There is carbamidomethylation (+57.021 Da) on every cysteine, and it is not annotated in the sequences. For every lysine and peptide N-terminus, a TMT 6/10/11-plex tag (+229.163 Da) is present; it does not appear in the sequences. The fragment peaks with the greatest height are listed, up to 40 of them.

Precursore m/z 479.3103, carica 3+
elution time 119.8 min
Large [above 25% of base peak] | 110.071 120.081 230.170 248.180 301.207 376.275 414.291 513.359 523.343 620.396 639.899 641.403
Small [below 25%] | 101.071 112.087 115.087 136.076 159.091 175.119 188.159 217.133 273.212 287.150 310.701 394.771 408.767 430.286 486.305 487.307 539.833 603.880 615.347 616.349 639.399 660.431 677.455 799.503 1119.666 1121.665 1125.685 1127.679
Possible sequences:
1) AIVFRPFK 99%
PTMs: only the fixed ones
Calculated mass: 1434.9117 Da
Precursor error: -1.8 ppm
Protein match: DNA-directed RNA polymerase II subunit RPB7 (Polr2g, P62488)
Protein's organism: Mus musculus
Neutral mass: 1434.909 Da
Stretches of unproven order: none
Labelled peaks:
- immonium R-NH3, 112.087
- immonium F, 120.081
- intact tag, 230.170
- a1, 273.212
- b1, 301.207
- y3^2, 310.701
- y1, 376.275
- b5^2, 408.767
- b2, 414.291
- b3, 513.359
- y2, 523.343
- y3, 620.396
- b4, 660.431
- b5-NH3, 799.503

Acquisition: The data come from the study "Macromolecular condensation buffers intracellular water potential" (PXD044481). The sample was prepared from Mus musculus. Experimental condition: material: primary lung fibroblasts; tmt channels: control, hypoosmotic, hyperosmotic, low temperature, high temperature (duplicates) mixed in one run. Digestion enzyme: trypsin. How were the spectra acquired? On Q Exactive, using HCD.